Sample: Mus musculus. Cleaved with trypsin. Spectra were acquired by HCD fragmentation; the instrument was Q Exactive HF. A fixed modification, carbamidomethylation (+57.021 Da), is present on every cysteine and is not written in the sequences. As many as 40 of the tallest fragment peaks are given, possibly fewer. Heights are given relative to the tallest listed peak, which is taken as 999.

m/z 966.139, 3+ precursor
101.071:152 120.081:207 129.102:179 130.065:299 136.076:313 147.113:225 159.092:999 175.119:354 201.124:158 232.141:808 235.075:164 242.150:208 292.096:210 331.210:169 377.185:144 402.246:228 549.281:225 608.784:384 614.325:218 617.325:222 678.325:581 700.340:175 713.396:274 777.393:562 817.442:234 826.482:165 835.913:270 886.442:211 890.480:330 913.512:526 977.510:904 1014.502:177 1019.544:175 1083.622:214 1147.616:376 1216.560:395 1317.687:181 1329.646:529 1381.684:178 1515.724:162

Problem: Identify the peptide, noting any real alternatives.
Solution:
- LQGTHYSVQSDIWSM(+15.99)GLSLVEM(+15.99)AVGR - high, 99%

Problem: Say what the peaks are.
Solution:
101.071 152 Imm-Q
120.081 207 unknown
129.102 179 unknown
130.065 299 unknown
136.076 313 Imm-Y
147.113 225 unknown
159.092 999 Imm-W
175.119 354 y1
201.124 158 LS internal
232.141 808 y2
235.075 164 SM(+15.99) internal
242.150 208 b2
292.096 210 SM(+15.99)G internal
331.210 169 y3
377.185 144 unknown
402.246 228 y4
549.281 225 y5
608.784 384 b11^2
614.325 218 y6-CH4SO
617.325 222 unknown
678.325 581 y6
700.340 175 b6
713.396 274 y7-CH4SO
777.393 562 y7
817.442 234 unknown
826.482 165 y8-CH4SO
835.913 270 unknown
886.442 211 b8
890.480 330 y8
913.512 526 y9-CH4SO
977.510 904 y9
1014.502 177 b9
1019.544 175 unknown
1083.622 214 y11-CH4SO
1147.616 376 y11
1216.560 395 b11
1317.687 181 y13-CH4SO
1329.646 529 b12
1381.684 178 y13
1515.724 162 b13